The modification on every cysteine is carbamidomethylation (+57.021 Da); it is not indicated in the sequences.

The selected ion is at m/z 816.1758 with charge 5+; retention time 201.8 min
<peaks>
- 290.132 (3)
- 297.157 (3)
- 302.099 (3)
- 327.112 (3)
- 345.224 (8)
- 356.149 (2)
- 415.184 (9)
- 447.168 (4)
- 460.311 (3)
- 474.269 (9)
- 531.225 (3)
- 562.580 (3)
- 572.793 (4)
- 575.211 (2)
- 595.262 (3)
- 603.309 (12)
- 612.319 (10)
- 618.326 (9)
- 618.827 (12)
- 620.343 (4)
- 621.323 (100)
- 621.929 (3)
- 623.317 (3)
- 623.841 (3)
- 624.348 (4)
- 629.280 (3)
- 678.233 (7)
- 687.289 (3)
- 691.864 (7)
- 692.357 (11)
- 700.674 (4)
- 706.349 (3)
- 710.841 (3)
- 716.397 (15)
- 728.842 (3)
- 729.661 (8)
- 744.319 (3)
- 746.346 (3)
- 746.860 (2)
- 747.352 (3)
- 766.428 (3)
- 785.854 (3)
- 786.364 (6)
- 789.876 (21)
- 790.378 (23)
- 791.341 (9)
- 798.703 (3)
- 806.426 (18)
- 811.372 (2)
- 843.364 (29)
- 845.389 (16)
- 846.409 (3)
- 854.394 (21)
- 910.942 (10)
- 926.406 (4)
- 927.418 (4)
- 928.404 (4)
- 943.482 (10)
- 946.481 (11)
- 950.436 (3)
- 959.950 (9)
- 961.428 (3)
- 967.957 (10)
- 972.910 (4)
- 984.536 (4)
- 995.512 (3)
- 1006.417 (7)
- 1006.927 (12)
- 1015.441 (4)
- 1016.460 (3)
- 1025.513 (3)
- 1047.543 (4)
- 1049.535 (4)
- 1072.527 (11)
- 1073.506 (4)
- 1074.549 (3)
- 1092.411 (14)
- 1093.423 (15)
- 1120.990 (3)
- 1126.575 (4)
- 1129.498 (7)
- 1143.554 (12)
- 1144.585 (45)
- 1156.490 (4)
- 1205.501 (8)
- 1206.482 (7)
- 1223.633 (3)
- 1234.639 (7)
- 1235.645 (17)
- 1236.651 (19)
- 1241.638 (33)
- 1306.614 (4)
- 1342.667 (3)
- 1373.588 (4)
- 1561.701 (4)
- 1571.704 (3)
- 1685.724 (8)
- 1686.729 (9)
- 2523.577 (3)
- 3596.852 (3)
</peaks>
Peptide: AQSTCHDKLDWLDDPCSLNIESANYAEHWCSLLK (confidence 90%)
Modifications: only the fixed ones | Mass error: +7.0 ppm | Matched intensity: 32% | Backbone bonds with an ion: 18 of 33 | Neutral mass: 4075.843 Da | Order not shown by the fragments: A1-K8, L9-D10, W11-D13, P15-S17, S31-K34
Interpreted peaks: {"843.364": "b14++", "790.378": "y13++ 13C", "854.394": "y14++", "789.876": "y13++", "806.426": "y6", "845.389": "y14-H2O++", "1143.554": "y9", "603.309": "y5-NH3", "1006.927": "b17-NH3++", "1072.527": "y8", "967.957": "y16++", "943.482": "y7", "910.942": "y15++", "1686.729": "b14 13C", "1685.724": "b14", "1006.417": "b17-H2O++", "1156.490": "b10", "620.343": "y5", "1015.441": "b17++", "1306.614": "y10", "1561.701": "y13-NH3", "928.404": "b8", "785.854": "b13++", "710.841": "y11++", "562.580": "b14+++", "746.346": "y12++", "460.311": "y4"}

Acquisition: Sampled organism(s): Homo sapiens. Recorded for this sample: material: colon mucosa biopsy (sigmoid); clinical group: ulcerative colitis (non-inflamed tissue); method: nanoLC C18, Q Exactive Plus, positive DDA, label-free. Ions fragmented via HCD.